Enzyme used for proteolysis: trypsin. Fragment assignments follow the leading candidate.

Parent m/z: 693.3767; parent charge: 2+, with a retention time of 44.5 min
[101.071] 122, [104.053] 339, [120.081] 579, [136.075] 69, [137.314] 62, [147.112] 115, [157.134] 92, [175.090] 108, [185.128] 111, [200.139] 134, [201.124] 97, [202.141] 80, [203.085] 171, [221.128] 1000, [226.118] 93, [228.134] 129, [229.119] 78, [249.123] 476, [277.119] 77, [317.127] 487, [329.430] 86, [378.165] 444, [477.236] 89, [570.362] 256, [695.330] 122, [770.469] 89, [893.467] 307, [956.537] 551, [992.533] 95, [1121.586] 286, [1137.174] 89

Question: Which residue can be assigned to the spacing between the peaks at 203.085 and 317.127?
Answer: That is a gap of 114.042, so it matches asparagine (N) (residue mass 114.043).

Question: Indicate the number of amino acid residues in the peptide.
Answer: The peptide is 13 residues long.

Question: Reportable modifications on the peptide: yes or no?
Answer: No, there is none to report.

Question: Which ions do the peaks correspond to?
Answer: [(147.112, "y1"), (570.362, "y5"), (770.469, "y7"), (956.537, "y9"), (203.085, "b2"), (317.127, "b3"), (175.090, "a2"), (101.071, "imm. Q"), (104.053, "imm. M")]

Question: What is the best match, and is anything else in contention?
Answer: MANLGEISPQVVK - high

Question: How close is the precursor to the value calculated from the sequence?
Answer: Calc. m/z 693.3765, error +0.3 ppm.